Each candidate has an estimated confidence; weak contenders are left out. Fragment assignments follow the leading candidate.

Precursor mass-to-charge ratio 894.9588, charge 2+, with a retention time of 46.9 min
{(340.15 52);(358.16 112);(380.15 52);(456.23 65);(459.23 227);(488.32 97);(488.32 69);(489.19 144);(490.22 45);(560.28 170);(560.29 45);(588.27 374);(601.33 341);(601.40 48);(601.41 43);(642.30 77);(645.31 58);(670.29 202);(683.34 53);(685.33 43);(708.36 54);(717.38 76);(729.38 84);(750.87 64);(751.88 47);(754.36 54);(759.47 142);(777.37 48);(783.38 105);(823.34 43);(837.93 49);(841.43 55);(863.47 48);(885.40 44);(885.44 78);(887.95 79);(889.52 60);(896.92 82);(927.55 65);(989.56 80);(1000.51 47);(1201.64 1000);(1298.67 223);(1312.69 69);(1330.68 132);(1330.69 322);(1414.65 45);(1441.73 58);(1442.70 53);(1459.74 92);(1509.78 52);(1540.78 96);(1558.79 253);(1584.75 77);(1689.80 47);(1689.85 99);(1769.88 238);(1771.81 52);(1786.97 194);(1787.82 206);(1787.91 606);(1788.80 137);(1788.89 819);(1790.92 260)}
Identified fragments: [(358.16, "internal VEE"), (459.23, "b4"), (488.32, "y4"), (560.28, "a5"), (588.27, "b5"), (601.33, "y11^2"), (601.40, "y5"), (685.33, "b6"), (759.47, "y7"), (989.56, "y9"), (1201.64, "y11"), (1312.69, "y12-18"), (1330.68, "y12"), (1441.73, "y13-18"), (1442.70, "y13-17"), (1459.74, "y13"), (1540.78, "y14-18"), (1558.79, "y14"), (1689.85, "y15")]
Candidate sequences:
1. VMVEEPDTESAISILR (confidence 99%)
Modified residues: none
Elemental formula: C76H129N19O28S
Error: +3.1 ppm
Cleavages seen: 10 of 15
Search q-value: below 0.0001
Precursor neutral mass: 1787.903 Da
Residues the ladder does not order: T8-E9, S10-A11, S13-R16

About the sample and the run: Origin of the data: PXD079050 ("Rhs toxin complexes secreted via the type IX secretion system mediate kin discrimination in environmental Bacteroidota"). The sample material stems from Chryseobacterium nematophagum. The sample: material: culture supernatant (secreted proteins); time: overnight culture; extract: TCA precipitation. The digesting enzyme was trypsin. Acquired on timsTOF HT.